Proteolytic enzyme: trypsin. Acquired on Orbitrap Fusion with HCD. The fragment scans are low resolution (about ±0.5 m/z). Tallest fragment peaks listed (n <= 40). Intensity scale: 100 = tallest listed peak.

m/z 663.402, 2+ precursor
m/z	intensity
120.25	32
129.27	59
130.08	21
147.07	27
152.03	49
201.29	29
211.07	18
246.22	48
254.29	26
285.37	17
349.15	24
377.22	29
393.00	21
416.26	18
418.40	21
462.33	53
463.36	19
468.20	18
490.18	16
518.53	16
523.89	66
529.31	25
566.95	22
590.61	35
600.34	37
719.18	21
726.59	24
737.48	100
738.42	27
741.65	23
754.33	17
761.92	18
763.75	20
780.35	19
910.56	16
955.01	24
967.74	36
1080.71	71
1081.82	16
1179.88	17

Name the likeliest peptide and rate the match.
- (pyro)-QPAPLVHALGIVK (confidence 0.99)

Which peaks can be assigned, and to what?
{"147.07": "y1", "246.22": "y2", "416.26": "y4", "529.31": "y5", "600.34": "y6", "737.48": "y7", "523.89": "y10(2+)", "377.22": "b4", "490.18": "b5", "726.59": "b7", "910.56": "b9", "967.74": "b10", "1080.71": "b11", "1179.88": "b12", "590.61": "b12(2+)", "129.27": "y1-H2O", "780.35": "b8-NH3", "349.15": "a4", "462.33": "a5", "738.42": "y7+i", "1081.82": "b11+i"}